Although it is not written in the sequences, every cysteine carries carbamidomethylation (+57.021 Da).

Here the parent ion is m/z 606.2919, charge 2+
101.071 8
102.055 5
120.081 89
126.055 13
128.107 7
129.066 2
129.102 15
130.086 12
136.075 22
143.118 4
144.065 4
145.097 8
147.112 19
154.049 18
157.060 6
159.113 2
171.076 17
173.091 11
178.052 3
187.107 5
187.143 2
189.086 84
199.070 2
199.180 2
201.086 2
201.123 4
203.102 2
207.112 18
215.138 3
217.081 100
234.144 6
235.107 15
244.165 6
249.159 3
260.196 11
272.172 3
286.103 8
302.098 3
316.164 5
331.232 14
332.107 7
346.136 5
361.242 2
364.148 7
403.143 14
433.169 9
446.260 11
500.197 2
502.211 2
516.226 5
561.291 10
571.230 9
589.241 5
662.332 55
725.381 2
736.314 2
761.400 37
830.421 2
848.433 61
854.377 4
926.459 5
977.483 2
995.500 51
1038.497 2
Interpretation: SEFSVTDDAIK, 99%
PTMs: none; Elemental formula: C52H82N12O21; Theoretical neutral mass: 1210.5717 Da; Explained intensity: 75%; Bonds covered: 8 of 10; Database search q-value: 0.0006; Protein match: Proliferation-associated protein A (prlA, Q1ZXG4); Observed mass: 1210.569 Da
Ions assigned: 217.081 = b2; 120.081 = imm. F; 189.086 = a2; 848.433 = y8; 662.332 = y6; 995.500 = y9; 761.400 = y7; 147.112 = y1; 207.112 = internal-FS-CO; 129.102 = y1-H2O; 235.107 = internal-FS; 331.232 = y3; 403.143 = internal-TDDA; 130.086 = y1-NH3; 260.196 = y2; 446.260 = y4; 433.169 = b4-H2O; 364.148 = b3; 332.107 = internal-TDD; 187.107 = internal-SV; 346.136 = b3-H2O; 102.055 = imm. E; 201.123 = internal-VT; 302.098 = internal-DDA; 977.483 = y9-H2O; 159.113 = internal-SV-CO; 199.070 = b2-H2O; 830.421 = y8-H2O

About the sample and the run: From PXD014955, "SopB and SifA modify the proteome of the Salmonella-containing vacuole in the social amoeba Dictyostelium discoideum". The study covers Dictyostelium discoideum and Salmonella enterica subsp. enterica serovar Typhimurium str. 14028S. Sample conditions: fraction: gel slice 1. The digesting enzyme was trypsin. Measured on Q Exactive (HCD).